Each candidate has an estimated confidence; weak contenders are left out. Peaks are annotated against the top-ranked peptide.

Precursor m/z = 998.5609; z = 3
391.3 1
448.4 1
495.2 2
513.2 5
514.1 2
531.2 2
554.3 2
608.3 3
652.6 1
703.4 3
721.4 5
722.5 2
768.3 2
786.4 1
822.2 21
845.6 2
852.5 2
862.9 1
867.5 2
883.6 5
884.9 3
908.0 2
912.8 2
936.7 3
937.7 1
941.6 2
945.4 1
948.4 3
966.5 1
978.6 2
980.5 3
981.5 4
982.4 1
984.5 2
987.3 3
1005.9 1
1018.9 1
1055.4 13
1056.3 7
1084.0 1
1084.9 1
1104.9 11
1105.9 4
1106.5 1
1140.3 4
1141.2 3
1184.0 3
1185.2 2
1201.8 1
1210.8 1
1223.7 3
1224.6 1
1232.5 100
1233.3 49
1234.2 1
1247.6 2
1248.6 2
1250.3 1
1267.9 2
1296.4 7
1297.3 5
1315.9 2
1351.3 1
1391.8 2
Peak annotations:
m/z 936.7: y9
m/z 912.8: y17++
m/z 948.4: y18++
m/z 1055.4: y20++
m/z 1104.9: y21++
m/z 1140.3: y22++
m/z 1184.0: y23++
m/z 1232.5: y24++
m/z 822.2: y24+++
m/z 845.6: y25+++
m/z 1296.4: y26++
m/z 531.2: b6
m/z 984.5: b11
m/z 513.2: b6-H2O
m/z 867.5: b10-H2O
m/z 514.1: b6-H2O isotope
m/z 937.7: y9 isotope
Best match: GDTEGAPSAVVDATPIVVLHKPLIANLPAK - 90%
Modifications: none
Mass error: +0.4 ppm
Explained intensity: 55%
Bonds covered: 11 of 29
Neutral mass: 2992.661 Da
Order not shown by the fragments: G1-E4, T14-K21, P22-K30

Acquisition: Species in the dataset: Bathymodiolus thermophilus and Bathymodiolus azoricus. Experimental condition: material: gill tissue. Protein cleavage by trypsin. MS2 resolution: low (0.5 m/z tolerance).